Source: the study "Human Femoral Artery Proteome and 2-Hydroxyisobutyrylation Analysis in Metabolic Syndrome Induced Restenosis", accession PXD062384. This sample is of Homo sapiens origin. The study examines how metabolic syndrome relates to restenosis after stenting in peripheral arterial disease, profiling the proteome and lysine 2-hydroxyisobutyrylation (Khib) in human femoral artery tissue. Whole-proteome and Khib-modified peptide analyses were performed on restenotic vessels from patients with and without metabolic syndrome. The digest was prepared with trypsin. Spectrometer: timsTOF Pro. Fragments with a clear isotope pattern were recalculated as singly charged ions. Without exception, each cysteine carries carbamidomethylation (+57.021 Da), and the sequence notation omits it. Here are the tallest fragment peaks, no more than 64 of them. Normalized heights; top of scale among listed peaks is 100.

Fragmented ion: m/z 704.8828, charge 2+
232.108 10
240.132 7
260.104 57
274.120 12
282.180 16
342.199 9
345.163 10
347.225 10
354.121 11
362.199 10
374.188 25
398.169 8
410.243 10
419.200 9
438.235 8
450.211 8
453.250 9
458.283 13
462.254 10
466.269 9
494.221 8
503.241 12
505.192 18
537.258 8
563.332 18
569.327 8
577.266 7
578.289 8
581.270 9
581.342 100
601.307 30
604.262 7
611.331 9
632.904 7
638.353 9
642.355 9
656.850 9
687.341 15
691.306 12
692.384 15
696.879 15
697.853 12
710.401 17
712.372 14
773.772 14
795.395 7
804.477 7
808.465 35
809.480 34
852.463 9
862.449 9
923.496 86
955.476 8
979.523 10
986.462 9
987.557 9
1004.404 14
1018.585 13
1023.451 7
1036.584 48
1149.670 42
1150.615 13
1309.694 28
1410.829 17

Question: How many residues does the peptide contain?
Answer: It contains 12 residues.

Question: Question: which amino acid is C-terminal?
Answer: That is lysine (K).

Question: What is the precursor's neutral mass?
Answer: Subtract 1.00728 from the m/z and multiply the result by 2: 1407.751 Da.

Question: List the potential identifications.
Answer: VCLLDVQPHTVK - 99%

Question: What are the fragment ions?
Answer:
ion	m/z
y5	581.342
y8	923.496
b2	260.104
y9	1036.584
y10	1149.670
y7	808.465
b5	601.307
y11	1309.694
y5-H2O	563.332
y6-NH3	692.384
y9-H2O	1018.585
int CL	274.120
y3	347.225
a2	232.108
y8²⁺	462.254
y4-H2O	466.269
y8-H2O²⁺	453.250

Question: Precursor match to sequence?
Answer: Theory gives m/z 704.8845; the error is then -2.4 ppm.

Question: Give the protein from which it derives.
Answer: MAGUK p55 subfamily member 7 (MPP7, Q5T2T1), residues 461 to 472.

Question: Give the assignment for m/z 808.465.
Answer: At m/z 808.465 the ion is y7, which denotes the last 7 residues (VQPHTVK), charge 1+.

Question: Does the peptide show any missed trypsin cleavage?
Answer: Count: 0.